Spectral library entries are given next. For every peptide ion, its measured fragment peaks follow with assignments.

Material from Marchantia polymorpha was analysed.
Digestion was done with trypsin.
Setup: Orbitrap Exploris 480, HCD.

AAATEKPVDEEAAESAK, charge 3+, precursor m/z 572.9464
127.282 : 42
129.102 : 999 (y1-H2O)
130.086 : 51 (y1-NH3)
143.081 : 928 (b2)
145.097 : 68 (int. AT-CO)
147.112 : 111 (y1)
155.081 : 94 (int. AT-H2O)
169.097 : 103
169.133 : 87
173.092 : 93 (int. AT)
203.102 : 42 (int. TE-CO)
214.118 : 105 (b3)
218.149 : 89 (y2)
231.097 : 55 (int. TE)
240.134 : 372 (int. EK-H2O)
245.077 : 44 (int. DE)
258.144 : 56 (int. EK)
284.124 : 95
305.181 : 200 (y3)
312.154 : 56 (int. PVD)
416.213 : 45 (y4-H2O)
434.224 : 135 (y4)
505.261 : 218 (y5)
569.292 : 48
570.240 : 53 (int. PVDEE)
576.298 : 322 (y6)
637.316 : 151 (y12(2+))
705.340 : 182 (y7)
712.315 : 49
741.375 : 52
752.362 : 72 (y14(2+))
778.874 : 69 (y15-H2O(2+))
787.880 : 125 (y15(2+))
816.371 : 45 (y8-H2O)
834.383 : 115 (y8)
841.353 : 57
949.409 : 183 (y9)
1048.477 : 72 (y10)
1127.519 : 102 (y11-H2O)
1145.530 : 933 (y11)
P(correct): 99%

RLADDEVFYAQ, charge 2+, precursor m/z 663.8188
120.081 : 549 (imm(F))
120.171 : 23
130.050 : 550 (y1-NH3)
136.075 : 882 (imm(Y))
147.076 : 999 (y1)
184.060 : 43
200.103 : 27 (y2-H2O)
201.087 : 157 (y2-NH3)
207.112 : 64 (int. YA-CO)
218.113 : 523 (y2)
235.107 : 50 (int. YA)
242.150 : 20
283.144 : 72 (int. FY-CO)
311.138 : 61 (int. FY)
358.256 : 20
381.176 : 46 (y3)
456.255 : 120 (b4)
554.257 : 28 (b5-NH3)
571.282 : 228 (b5)
672.330 : 40 (a6)
683.300 : 27 (b6-NH3)
700.325 : 391 (b6)
771.398 : 136 (a7)
798.410 : 21
799.393 : 640 (b7)
843.467 : 20
901.441 : 29
902.464 : 29
918.466 : 402 (a8)
928.452 : 20 (b8-H2O)
929.438 : 32 (b8-NH3)
946.461 : 866 (b8)
972.508 : 53
1064.502 : 36
1065.528 : 34
1081.529 : 485 (a9)
1109.525 : 343 (b9)
1142.616 : 24
1152.567 : 347 (a10)
1180.560 : 206 (b10)
P(correct): 99%